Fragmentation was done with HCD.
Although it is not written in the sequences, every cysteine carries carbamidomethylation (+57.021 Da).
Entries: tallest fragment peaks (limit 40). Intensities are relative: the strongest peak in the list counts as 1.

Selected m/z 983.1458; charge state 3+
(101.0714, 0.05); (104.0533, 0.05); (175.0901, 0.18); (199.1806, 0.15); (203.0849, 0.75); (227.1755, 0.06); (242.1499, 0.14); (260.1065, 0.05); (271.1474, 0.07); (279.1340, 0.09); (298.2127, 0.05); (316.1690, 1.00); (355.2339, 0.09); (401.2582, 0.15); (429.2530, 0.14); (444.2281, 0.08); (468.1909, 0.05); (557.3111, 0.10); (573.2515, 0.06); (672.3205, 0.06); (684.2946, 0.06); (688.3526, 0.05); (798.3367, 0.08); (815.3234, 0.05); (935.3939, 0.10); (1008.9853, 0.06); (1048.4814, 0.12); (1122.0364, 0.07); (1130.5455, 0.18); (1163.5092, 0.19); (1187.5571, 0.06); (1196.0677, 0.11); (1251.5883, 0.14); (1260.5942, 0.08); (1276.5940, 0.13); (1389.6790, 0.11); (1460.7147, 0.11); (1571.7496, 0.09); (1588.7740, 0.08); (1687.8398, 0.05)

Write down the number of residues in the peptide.
Residue count: 27.

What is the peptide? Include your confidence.
MALIQMGSVEEAVQALIDLHNHDLGEN (almost certain, 99%)

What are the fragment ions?
101.0714: imm. Q
104.0533: imm. M
175.0901: a_2
199.1806: int LI-CO
203.0849: b_2
227.1755: int LI
242.1499: int IQ
260.1065: int QM
298.2127: int ALI
316.1690: b_3
355.2339: int LIQ
401.2582: a_4
429.2530: b_4
557.3111: b_5
573.2515: y_10-H2O++
684.2946: y_6
688.3526: b_6
798.3367: y_7
935.3939: y_8
1008.9853: y_18++
1048.4814: y_9
1122.0364: y_21-NH3++
1130.5455: y_21++
1163.5092: y_10
1187.5571: y_22-NH3++
1196.0677: y_22++
1251.5883: y_23-NH3++
1260.5942: b_12
1276.5940: y_11
1389.6790: y_12
1460.7147: y_13
1571.7496: y_14-NH3
1588.7740: y_14
1687.8398: y_15

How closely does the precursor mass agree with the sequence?
With a calculated m/z of 983.1478, the error comes to -2.0 ppm.

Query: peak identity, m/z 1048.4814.
Assignment for m/z 1048.4814: y_9, i.e. the last 9 residues (LHNHDLGEN), charge 1+.

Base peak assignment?
Identity of m/z 316.1690: b_3 - the first 3 residues (MAL), charge 1+.